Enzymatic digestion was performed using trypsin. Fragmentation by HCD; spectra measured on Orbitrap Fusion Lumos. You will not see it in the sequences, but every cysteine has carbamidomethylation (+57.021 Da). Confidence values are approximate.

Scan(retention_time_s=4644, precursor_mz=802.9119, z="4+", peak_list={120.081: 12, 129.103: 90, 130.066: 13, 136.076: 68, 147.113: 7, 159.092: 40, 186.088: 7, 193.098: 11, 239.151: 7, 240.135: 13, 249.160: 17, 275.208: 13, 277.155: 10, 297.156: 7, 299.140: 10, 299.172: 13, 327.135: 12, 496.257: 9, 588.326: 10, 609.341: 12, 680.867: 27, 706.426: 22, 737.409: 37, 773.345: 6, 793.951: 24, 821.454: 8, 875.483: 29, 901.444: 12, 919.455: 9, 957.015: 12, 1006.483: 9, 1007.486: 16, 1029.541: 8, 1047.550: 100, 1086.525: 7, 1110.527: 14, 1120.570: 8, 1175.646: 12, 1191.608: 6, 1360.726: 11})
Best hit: GYKFLNTNGDWYYILGQKPEDGGGFLKK (confidence 99%)
PTMs: none
Elemental formula: C151H218N36O42
Error: +4.8 ppm
Intensity explained: 85%
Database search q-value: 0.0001
Neutral mass: 3207.618 Da
Order not shown by the fragments: G1-F4, N6-D10, G16-Q17, P19-E20, G22-L26
What each peak is: 1047.550 is y10, 129.103 is y1-H2O, 136.076 is imm Y, 159.092 is imm W, 737.409 is y14^2+, 875.483 is y16^2+, 680.867 is y13^2+, 793.951 is y15^2+, 706.426 is y7, 249.160 is int YI-CO, 1110.527 is b10, 275.208 is y2, 299.172 is int LGQ, 1175.646 is y11, 609.341 is b5, 957.015 is y17^2+, 120.081 is imm F, 327.135 is int YY, 1360.726 is y13, 193.098 is a2, 299.140 is int YY-CO, 588.326 is y11^2+, 277.155 is int YI, 496.257 is b4, 821.454 is y8, 1029.541 is y10-H2O, 147.113 is y1, 186.088 is int GQ